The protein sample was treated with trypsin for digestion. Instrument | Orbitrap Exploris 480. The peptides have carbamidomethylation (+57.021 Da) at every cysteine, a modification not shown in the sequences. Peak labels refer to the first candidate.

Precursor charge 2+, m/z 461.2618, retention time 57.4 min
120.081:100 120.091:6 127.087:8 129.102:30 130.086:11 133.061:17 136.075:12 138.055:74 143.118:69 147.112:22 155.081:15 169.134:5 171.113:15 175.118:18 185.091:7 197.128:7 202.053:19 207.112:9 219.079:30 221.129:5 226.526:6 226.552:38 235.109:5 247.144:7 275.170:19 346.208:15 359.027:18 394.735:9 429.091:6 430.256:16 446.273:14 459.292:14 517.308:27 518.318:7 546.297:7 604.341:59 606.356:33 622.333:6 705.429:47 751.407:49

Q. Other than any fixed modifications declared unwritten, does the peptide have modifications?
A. No, none.

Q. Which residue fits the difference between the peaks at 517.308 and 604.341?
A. The distance between the peaks is 87.033, which fits the residue mass of serine (S), 87.032.

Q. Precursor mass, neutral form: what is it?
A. First m/z − 1.00728, then × 2: 920.509 Da.

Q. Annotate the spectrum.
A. 175.12 is y1 | 446.27 is y4 | 517.31 is y5 | 604.34 is y6 | 751.41 is y7 | 171.11 is b2 | 143.12 is a2 | 120.08 is Imm-F

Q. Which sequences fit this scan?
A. GIFSASLAR
Probability correct: 99%
Probable co-eluting peptide: AM[Oxidation]VFLAGAK (2+, m/z 462.25): 147.11 is y1 | 219.08 is b2 | 275.17 is y3 | 346.21 is y4 | 459.29 is y5 | 606.36 is y6 | 705.43 is y7